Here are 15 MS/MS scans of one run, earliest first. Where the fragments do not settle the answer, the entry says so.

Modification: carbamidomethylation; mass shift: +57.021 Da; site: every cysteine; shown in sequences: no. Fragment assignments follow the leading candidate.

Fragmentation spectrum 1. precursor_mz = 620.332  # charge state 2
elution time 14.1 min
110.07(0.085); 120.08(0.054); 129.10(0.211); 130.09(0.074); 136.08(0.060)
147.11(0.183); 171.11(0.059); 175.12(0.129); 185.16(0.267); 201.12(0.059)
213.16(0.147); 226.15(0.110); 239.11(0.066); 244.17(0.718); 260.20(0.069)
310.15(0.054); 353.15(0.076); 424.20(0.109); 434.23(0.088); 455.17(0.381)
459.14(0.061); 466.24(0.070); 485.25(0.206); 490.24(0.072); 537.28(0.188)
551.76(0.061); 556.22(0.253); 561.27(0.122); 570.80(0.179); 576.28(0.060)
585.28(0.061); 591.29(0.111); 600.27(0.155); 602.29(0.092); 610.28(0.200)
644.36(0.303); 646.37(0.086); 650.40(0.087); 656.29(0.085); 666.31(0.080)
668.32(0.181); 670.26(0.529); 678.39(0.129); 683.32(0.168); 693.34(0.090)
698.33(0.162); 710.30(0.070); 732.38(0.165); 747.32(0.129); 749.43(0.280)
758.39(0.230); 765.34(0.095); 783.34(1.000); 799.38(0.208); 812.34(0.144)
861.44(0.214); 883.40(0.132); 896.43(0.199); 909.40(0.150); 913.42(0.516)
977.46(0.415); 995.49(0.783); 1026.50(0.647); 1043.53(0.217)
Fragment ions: y1 +K (147.11); y2 +P (244.17); y4 +MD (490.24); y5 +A (561.27); y6 +H (698.33); y7 +T (799.38); y8 +N (913.42); y9 +I (1026.50); b2 +VI (213.16); b6 (678.39); b7 +A (749.43); b9 +MD (995.49); y1-H2O (129.10); y1-NH3 (130.09); y2-H2O (226.15); a2 (185.16); int. THA (310.15); int. NTHA (424.20); int. HAMD (455.17); int. INTH (466.24); imm. H (110.07)
Peptide matches:
1. VIINTHAMDPK isolated at M+1 - 99%

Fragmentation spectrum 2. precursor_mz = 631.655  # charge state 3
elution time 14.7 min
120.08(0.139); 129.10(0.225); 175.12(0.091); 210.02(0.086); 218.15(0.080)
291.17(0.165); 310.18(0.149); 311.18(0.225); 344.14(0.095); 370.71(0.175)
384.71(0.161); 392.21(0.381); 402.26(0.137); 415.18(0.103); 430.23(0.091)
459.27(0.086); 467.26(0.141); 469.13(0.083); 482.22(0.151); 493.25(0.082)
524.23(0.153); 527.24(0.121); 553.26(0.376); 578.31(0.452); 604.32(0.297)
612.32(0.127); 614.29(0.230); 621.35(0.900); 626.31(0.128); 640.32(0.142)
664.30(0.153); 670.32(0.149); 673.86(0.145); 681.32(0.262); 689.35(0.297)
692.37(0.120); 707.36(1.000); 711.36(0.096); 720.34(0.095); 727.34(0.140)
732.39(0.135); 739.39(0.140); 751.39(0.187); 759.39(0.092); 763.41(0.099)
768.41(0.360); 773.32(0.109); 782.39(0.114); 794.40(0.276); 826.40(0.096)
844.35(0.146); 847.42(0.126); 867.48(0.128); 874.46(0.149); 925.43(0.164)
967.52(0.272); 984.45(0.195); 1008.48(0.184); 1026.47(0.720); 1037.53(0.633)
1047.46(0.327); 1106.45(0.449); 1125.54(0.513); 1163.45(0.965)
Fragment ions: y3 +SGK (291.17); y4 +T (392.21); y6 +SV (578.31); y7 +E (707.36); y8 +W(+31.99) (925.43); y9 +T (1026.47); y10 +V (1125.54); y15(2+) (826.40); b6 (621.35); b6(2+) (311.18); b7 +F (768.41); b7(2+) (384.71); b8 +V (867.48); y1-H2O (129.10); y7-H2O (689.35); b5-NH3 (467.26); b6-NH3 (604.32); imm. F (120.08)
Peptide matches:
1. KLGANHFVTW(+31.99)ESVTSGK - 90%

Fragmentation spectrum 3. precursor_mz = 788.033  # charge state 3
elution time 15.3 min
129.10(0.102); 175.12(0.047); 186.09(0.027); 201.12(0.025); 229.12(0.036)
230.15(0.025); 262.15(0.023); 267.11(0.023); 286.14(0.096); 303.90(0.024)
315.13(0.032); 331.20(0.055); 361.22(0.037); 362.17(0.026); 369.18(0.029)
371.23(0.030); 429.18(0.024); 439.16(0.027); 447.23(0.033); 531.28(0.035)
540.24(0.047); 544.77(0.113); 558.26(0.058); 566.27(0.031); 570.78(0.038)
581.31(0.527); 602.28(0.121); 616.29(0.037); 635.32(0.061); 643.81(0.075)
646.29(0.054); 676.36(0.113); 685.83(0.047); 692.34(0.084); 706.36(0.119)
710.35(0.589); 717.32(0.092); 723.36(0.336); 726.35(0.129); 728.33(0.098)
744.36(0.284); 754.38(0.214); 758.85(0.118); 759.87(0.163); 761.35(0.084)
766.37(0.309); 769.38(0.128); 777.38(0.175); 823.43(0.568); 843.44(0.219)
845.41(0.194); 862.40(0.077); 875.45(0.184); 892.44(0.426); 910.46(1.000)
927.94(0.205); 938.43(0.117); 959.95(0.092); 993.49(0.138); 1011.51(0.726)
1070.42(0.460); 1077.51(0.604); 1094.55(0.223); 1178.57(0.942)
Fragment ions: y1 +R (175.12); y2 +S (262.15); y3 +V (361.22); y5 +GY (581.31); y6 +E (710.35); y7 +L (823.43); y8 +S (910.46); y9 +T (1011.51); y13(2+) (758.85); b3 +AGG (186.09); b4 +E (315.13); b6 +KD (558.26); b8 +SV (744.36); b9 +T (845.41); b11(2+) +KD (544.77); b12(2+) +D (602.28); y6-H2O (692.34); y8-H2O (892.44); y9-H2O (993.49); y10-CH4SO (1094.55); y10-H2O(2+) (570.78); b6-H2O (540.24); b8-H2O (726.35); b14-H2O(2+) (717.32); precursor-CH4SO(3+) (766.37); int. VT (201.12); int. TK (230.15)
Peptide matches:
1. AGGEKDSVTKDDM(+15.99)TSLEGYVSR isolated at M+1 - 99%

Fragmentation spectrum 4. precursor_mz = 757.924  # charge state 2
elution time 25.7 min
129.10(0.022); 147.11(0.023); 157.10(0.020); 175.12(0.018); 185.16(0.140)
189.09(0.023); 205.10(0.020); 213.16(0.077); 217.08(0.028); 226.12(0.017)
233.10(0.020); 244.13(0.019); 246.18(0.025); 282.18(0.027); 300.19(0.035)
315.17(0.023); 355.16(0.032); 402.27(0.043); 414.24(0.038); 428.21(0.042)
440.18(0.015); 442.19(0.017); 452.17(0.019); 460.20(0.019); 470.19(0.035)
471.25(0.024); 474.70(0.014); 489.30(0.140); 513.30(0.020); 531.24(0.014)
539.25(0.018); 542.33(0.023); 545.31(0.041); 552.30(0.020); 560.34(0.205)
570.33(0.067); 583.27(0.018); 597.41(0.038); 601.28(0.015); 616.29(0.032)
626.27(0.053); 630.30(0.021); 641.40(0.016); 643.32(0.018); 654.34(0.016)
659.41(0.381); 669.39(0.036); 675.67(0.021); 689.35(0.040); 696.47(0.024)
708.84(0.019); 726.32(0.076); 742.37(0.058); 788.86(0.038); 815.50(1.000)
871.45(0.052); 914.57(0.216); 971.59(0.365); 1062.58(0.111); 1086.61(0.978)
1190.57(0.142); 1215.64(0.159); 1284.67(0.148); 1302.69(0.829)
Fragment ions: y1 +K (147.11); y2 +V (246.18); y4 +GV (402.27); y5 +S (489.30); y6 +A (560.34); y7 +V (659.41); y9 +GV (815.50); y10 +V (914.57); y11 +G (971.59); y12 +N(+0.98) (1086.61); y14 +SE (1302.69); b2 +LV (213.16); b3 +S (300.19); b6 +EN(+0.98)G (601.28); y1-H2O (129.10); y6-H2O (542.33); y7-H2O (641.40); y14-H2O (1284.67); b3-H2O (282.18); b6-H2O (583.27); a2 (185.16); int. GV (157.10); int. SE-CO (189.09); int. SE (217.08); int. SGV-H2O (226.12); int. SGV (244.13); int. VASG (315.17)
Peptide matches:
1. LVSEN(+0.98)GVGVVASGVVK - 99%

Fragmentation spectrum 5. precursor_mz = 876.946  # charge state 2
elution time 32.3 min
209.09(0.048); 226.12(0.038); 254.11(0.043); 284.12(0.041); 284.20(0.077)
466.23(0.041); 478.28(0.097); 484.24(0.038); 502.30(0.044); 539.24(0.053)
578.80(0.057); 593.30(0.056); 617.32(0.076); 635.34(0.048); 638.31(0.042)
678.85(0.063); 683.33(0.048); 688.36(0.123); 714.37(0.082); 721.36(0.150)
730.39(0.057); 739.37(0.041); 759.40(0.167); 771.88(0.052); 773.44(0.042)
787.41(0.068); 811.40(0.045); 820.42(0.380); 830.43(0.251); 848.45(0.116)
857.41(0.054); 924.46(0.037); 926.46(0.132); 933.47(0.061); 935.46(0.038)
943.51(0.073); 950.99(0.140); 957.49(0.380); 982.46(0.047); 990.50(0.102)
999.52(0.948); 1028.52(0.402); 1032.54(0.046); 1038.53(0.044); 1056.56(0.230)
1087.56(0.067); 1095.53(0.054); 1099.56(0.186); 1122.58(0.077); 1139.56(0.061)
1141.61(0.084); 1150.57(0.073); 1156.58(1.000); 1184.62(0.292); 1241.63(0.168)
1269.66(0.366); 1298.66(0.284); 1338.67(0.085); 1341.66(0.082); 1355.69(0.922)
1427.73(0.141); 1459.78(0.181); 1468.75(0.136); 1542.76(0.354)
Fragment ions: y4 (478.28); y5 +D (593.30); y6 +Q (721.36); y7 +V (820.42); y8 +H (957.49); y9 +A (1028.52); y10 +A (1099.56); y11 +G (1156.58); y11(2+) (578.80); y12 +L (1269.66); y12(2+) (635.34); y13(2+) +S (678.85); y14 +A (1427.73); y14(2+) (714.37); y15 +D (1542.76); y15(2+) (771.88); b5 (484.24); b10 (933.47); b11 +V (1032.54); b13(2+) +QD (638.31); y11-NH3 (1139.56); y16-H2O(2+) (811.40); b5-H2O (466.23); int. PDA (284.12)
Peptide matches:
1. LPDASLGAAHVQDVFGR - 75%
2. another sequence or form - 25%

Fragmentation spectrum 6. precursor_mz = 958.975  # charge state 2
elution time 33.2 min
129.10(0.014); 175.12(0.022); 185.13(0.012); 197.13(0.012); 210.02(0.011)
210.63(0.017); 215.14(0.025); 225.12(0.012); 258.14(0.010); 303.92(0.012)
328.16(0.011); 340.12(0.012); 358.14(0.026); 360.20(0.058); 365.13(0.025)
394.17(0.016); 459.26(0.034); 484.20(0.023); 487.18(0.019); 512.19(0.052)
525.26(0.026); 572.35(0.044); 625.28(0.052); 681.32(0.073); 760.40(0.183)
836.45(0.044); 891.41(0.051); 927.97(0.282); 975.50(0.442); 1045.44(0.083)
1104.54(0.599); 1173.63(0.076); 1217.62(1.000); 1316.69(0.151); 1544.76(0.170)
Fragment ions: y1 +R (175.12); y3 +AN (360.20); y4 +V (459.26); y5 +L (572.35); y7 +GM (760.40); y9 +SQ (975.50); y10 +E (1104.54); y11 +L (1217.62); y12 +V (1316.69); y15 +GGN (1544.76); b2-H2O (225.12); b7-H2O (681.32); a2 (215.14); int. GGNV (328.16); int. EGGN (358.14)
Peptide matches:
1. EIEGGNVLESQGMLVANR isolated at M+1 - 99%

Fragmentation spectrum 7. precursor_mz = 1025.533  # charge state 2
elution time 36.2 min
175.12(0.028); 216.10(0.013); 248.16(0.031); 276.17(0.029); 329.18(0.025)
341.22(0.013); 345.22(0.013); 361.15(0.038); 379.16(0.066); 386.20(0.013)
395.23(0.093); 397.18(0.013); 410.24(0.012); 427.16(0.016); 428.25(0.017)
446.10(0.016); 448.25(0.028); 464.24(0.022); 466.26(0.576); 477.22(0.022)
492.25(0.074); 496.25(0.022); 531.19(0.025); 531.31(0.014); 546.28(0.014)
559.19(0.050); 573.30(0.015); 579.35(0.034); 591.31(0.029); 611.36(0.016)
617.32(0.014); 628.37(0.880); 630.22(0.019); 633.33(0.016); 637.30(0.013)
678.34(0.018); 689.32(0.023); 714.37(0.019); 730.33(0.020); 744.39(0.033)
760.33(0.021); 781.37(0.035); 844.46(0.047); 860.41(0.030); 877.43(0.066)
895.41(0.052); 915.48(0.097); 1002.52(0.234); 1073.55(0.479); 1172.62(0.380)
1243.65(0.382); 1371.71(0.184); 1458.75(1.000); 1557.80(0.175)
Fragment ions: y1 +R (175.12); y3 +VA (345.22); y6 +PSV (628.37); y8 +TD (844.46); y9 +A (915.48); y10 +S (1002.52); y11 +A (1073.55); y12 +V (1172.62); y13 +A (1243.65); y14 +Q (1371.71); y15 +S (1458.75); y16 +V (1557.80); b3 +YSQ (379.16); b4 +L (492.25); b5 +V (591.31); b6 +S (678.34); b8 +QA (877.43); y6-NH3 (611.36); b3-H2O (361.15); b5-H2O (573.30); b8-NH3 (860.41); a4 (464.24); int. SQ (216.10); int. SQL (329.18); int. QLV (341.22); int. VSQA (386.20); int. SQLV (428.25)
Peptide matches:
1. YSQLVSQAVASATDPSVVAR isolated at M+1 - 99%

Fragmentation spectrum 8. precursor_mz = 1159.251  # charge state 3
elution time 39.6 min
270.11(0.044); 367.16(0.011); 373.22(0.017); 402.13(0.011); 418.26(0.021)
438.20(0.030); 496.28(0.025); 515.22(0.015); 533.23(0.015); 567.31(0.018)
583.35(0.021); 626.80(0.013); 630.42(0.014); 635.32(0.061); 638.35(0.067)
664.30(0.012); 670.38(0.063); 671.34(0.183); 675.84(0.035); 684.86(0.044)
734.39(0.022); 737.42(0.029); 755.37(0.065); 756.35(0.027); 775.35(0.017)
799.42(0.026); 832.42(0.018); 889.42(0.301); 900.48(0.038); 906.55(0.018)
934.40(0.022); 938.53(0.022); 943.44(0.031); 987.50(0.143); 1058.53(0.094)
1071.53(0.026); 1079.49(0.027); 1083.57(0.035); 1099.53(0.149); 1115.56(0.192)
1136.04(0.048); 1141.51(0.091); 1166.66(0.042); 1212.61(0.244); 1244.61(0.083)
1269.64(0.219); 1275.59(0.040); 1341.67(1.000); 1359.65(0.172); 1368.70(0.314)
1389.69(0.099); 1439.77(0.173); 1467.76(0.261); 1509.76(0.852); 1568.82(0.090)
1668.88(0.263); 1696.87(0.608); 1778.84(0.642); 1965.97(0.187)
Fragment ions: y4 (496.28); y5 +A (567.31); y6 +A (638.35); y7 +V (737.42); y8 +Y (900.48); y9 +S (987.50); y11 +GA (1115.56); y12 +E (1244.61); y13 +P (1341.67); y13(2+) (671.34); y15 +PA (1509.76); y15(2+) (755.37); y18 +PGD (1778.84); b10 (1099.53); b11 +I (1212.61); b12 +G (1269.64); b12(2+) (635.32); b13 +V (1368.70); b13(2+) (684.86); b14 +V (1467.76); b14(2+) (734.39); b15 +T (1568.82); b16 +Q (1696.87); b19 +PGD (1965.97); b12-NH3(2+) (626.80); b21-H2O(2+) (1058.53); a10 (1071.53); a14 (1439.77); a16 (1668.88); int. PGD (270.11); int. PGDP (367.16); int. PGDPA (438.20)
Peptide matches:
1. SDESLNSRPIIGVVTQPGDPAPEGASYVAASYVK isolated at M+1 - 99%

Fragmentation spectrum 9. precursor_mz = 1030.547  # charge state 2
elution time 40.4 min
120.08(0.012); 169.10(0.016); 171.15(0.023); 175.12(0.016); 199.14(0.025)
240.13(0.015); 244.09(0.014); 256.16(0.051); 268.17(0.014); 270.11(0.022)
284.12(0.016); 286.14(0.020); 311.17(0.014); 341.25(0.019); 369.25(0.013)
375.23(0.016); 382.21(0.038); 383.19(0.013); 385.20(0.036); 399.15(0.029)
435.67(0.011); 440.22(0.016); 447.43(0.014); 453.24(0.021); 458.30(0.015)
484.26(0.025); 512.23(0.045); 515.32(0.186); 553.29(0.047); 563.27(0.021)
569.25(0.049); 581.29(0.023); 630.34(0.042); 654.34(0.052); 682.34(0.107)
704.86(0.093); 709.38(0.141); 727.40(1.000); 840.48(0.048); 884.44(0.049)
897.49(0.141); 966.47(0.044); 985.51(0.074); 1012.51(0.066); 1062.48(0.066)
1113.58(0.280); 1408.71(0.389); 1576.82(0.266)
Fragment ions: y4 (458.30); y5 +G (515.32); y6 +N(+0.98) (630.34); y7 +P (727.40); y8 +I (840.48); y9 +G (897.49); y14 (1408.71); y14(2+) (704.86); y16 +PA (1576.82); b2 +VV (199.14); b3 +G (256.16); b4 +I (369.25); y7-H2O (709.38); a2 (171.15); a4 (341.25); int. PA (169.10); int. GIP (268.17); int. PGD (270.11); int. DPA (284.12); int. GID (286.14); int. GIDP (383.19); int. PGDE (399.15); int. PGDEL (512.23); int. PGDELG (569.25); int. PN(+0.98)GPTI (581.29)
Peptide matches:
1. VVGIDPAPGDELGIPN(+0.98)GPTIK - 99%

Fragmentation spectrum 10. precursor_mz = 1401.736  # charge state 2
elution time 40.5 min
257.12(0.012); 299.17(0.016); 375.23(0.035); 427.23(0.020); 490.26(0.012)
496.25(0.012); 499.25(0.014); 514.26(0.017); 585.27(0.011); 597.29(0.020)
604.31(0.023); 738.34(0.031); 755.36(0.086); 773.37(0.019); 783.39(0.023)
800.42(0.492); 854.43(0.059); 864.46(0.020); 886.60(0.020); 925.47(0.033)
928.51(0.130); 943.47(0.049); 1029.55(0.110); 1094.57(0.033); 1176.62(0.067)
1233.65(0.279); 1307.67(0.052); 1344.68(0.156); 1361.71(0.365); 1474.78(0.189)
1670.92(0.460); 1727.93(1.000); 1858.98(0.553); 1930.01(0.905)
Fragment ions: y3 +LSR (375.23); y4 +D (490.26); y5 +N (604.31); y7 +PV (800.42); y8 +K (928.51); y9 +T (1029.55); y10 +F (1176.62); y11 +G (1233.65); y12 +Q (1361.71); y13 +I (1474.78); y15 +PV (1670.92); y16 +G (1727.93); y16(2+) (864.46); y17 +M (1858.98); y18 +A (1930.01); b3 +AVQ (299.17); b4 +Q (427.23); b5 +S (514.26); b8 +TGT (773.37); b10 +VA (943.47); y7-NH3 (783.39); y12-NH3 (1344.68); y25-NH3(2+) (1307.67); b5-H2O (496.25); b6-H2O (597.29); b8-H2O (755.36); b9-H2O (854.43); b10-H2O (925.47); int. QQ (257.12)
Peptide matches:
1. AVQQSTGTVAMGPVIQGFTKPVNDLSR isolated at M+1 - 99%

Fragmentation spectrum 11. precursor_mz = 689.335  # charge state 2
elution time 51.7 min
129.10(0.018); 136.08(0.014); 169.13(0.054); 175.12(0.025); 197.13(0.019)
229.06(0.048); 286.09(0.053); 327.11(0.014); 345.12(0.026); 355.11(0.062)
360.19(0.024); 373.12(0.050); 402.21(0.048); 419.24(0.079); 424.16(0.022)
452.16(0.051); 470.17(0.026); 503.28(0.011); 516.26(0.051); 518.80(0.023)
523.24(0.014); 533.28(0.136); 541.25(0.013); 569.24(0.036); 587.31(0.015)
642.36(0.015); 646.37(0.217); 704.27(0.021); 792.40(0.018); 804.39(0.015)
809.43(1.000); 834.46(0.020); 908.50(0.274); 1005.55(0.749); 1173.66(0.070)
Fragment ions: y1 +R (175.12); y3 +PF (419.24); y4 +N (533.28); y5 +L (646.37); y6 +Y (809.43); y7 +V (908.50); y8 +P (1005.55); y8(2+) (503.28); b2 +MN(-17.03) (229.06); b3 +G (286.09); b4 +S (373.12); b5 +P (470.17); b6 +V (569.24); y3-NH3 (402.21); y4-NH3 (516.26); y6-NH3 (792.40); b4-H2O (355.11); b5-H2O (452.16); a4 (345.12); a6 (541.25); int. PV-CO (169.13); int. PV (197.13); int. PVY (360.19); imm. Y (136.08)
Peptide matches:
1. MN(-17.03)GSPVYLNPFR - 70%
2. another sequence or form - 30%

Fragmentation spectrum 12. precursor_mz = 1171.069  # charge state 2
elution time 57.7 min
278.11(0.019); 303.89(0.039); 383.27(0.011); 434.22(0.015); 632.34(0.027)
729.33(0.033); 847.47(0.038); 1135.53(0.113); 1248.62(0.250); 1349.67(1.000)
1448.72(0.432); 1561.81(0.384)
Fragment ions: y6 (632.34); y10 (1135.53); y11 +L (1248.62); y12 +T (1349.67); y13 +V (1448.72); y14 +L (1561.81); b2 +YN (278.11)
Peptide matches:
1. YNVCNQLVTLCETLGAEVTR isolated at M+1 - 90%

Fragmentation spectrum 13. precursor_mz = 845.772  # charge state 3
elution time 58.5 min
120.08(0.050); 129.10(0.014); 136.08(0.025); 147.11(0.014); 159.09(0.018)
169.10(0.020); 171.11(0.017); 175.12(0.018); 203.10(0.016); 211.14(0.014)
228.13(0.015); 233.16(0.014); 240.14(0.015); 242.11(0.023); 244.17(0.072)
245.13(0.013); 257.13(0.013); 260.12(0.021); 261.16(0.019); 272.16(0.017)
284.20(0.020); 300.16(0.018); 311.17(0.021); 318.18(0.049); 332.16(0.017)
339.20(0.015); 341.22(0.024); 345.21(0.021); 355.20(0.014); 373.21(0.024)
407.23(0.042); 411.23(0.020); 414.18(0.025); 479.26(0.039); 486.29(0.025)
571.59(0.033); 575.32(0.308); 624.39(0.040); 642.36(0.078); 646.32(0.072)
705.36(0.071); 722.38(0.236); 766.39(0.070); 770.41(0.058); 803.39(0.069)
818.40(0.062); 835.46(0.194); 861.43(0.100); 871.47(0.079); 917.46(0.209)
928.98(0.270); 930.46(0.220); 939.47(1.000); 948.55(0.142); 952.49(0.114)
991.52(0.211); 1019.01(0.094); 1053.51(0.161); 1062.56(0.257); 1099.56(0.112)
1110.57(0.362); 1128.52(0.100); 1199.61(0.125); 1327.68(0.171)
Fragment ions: y1 +K (147.11); y2 +P (244.17); y3 +Y (407.23); y5 +PA (575.32); y6 +F (722.38); y7 +L (835.46); y8 +L (948.55); b2 +TT (203.10); b3 +G (260.12); b4 +L (373.21); b5 +L (486.29); y1-H2O (129.10); y6-NH3 (705.36); b3-H2O (242.11); b4-H2O (355.20); a4 (345.21); int. GLL (284.20); int. PAY (332.16); int. GLLG (341.22); imm. F (120.08); imm. Y (136.08)
Peptide matches:
1. TTGLLGVTASVM(+15.99)NCYLLFPAYPK isolated at M+3 - 95%

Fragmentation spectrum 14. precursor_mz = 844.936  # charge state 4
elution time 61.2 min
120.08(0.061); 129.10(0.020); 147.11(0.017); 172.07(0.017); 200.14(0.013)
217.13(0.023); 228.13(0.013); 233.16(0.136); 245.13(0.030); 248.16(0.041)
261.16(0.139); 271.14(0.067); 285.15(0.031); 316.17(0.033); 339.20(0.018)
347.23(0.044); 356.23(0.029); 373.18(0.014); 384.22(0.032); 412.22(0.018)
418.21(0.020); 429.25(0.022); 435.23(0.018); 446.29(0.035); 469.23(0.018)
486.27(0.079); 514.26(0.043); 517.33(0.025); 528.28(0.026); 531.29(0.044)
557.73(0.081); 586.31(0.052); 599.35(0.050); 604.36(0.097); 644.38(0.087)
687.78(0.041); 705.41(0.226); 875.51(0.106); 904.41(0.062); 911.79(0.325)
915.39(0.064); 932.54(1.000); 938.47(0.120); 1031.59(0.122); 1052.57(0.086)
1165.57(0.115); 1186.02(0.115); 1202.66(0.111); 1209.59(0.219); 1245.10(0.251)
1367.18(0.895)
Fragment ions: y1 +K (147.11); y2 +T (248.16); y3 +V (347.23); y4 +V (446.29); y5 +A (517.33); y6 +S (604.36); y7 +T (705.41); y9 +GL (875.51); y10 +G (932.54); y11 +V (1031.59); y13 +NG (1202.66); y23(2+) (1209.59); y24(2+) +A (1245.10); y26(2+) +PF (1367.18); y26(3+) (911.79); b2 +IF (261.16); b5 +VGN (531.29); b6 +L (644.38); y1-H2O (129.10); y9-H2O(2+) (429.25); b5-NH3 (514.26); a2 (233.16); int. GN (172.07); int. NL-CO (200.14); int. PF-CO (217.13); int. NL (228.13); int. PF (245.13); int. VGN (271.14); int. GNL (285.15); int. PFA (316.17); int. VGNL (384.22); imm. F (120.08)
Peptide matches:
1. IFVGNLPFATTDEELKETFNGVGGLTSAVVTK with a sodium ion in place of a proton (+21.982 Da); the site is not settled - 40%
2. another sequence or form - 60%

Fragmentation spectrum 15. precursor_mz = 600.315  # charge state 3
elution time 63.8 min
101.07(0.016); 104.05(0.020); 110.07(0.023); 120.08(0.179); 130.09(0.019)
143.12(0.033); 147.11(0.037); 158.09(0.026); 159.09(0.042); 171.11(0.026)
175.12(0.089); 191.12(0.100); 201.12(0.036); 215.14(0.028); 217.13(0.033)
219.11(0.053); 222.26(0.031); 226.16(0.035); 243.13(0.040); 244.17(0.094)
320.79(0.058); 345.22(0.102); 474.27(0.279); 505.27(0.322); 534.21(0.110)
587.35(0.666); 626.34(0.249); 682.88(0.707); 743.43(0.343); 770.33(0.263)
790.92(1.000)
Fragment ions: y1 +R (175.12); y3 +VA (345.22); y4 +E (474.27); y5 +L (587.35); y11(2+) (626.34); y12(2+) +L (682.88); y14(2+) +TD (790.92); b2 +AF (219.11); y1-NH3 (158.09); a2 (191.12); int. VA-CO (143.12); int. VA (171.11); int. LE-CO (215.14); int. LE (243.13); imm. F (120.08)
Peptide matches:
1. AFTDLLEPFGVLEVAR and a sodium ion in place of a proton (+21.982 Da), position not fixed by the fragments - 40%
2. another sequence or form - 60%

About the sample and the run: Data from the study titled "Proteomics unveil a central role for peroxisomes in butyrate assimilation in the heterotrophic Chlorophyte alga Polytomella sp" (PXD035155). Biological source: Polytomella sp. SAG 198.80. Protein cleavage by trypsin. Data acquired on Q Exactive HF.